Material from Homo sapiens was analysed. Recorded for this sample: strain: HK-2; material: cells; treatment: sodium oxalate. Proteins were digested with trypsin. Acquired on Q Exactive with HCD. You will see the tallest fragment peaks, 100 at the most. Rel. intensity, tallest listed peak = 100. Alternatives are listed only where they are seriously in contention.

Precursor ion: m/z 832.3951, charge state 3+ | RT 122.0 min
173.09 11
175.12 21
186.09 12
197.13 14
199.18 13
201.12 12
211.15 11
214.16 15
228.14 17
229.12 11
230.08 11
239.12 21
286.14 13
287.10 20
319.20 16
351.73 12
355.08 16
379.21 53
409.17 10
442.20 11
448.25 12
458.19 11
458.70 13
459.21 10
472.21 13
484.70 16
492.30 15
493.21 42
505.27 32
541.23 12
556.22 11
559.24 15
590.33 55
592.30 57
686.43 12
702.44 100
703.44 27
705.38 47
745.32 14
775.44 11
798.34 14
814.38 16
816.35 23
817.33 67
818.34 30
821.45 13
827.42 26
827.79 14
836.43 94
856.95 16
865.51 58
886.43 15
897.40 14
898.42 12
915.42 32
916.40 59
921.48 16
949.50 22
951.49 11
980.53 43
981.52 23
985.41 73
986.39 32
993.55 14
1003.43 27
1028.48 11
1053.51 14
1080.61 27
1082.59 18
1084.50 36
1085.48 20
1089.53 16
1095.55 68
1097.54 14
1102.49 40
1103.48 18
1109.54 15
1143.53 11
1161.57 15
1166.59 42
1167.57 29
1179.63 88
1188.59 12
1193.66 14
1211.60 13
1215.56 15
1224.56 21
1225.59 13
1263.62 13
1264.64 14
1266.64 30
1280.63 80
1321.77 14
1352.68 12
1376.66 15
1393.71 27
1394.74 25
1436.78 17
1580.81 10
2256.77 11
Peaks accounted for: y(3) +TAK = 319.20, y(4) +E = 448.25, y(5) +G = 505.27, y(6) +S = 592.30, y(7) +L = 705.38, y(8) +M = 836.43, y(9) +I = 949.50, y(10) +C(cam) = 1109.54, y(11) +D = 1224.56, b(6) = 559.24, b(8) +AN(deam) = 745.32, b(9) +A = 816.35, b(10) +V = 915.42, b(12) +LD = 1143.53, y(2)-17 = 201.12, b(6)-18 = 541.23, b(9)-18 = 798.34, b(10)-18 = 897.40, a(2) = 173.09
Matches: {"AEGSDVAN(deam)AVLDGADC(cam)IMLSGETAK": "98%"}
Elemental formula: C101H167N27O42S2; Theoretical neutral mass: 2494.1203 Da; Precursor error: +17.3 ppm; Explained intensity: 19%; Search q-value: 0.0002; Protein match: Pyruvate kinase PKM (PKM, P14618); Protein positions: 343-367; Residues the ladder does not order: A1-V6, A7-N8, L11-D12, G13-A14, T23-K25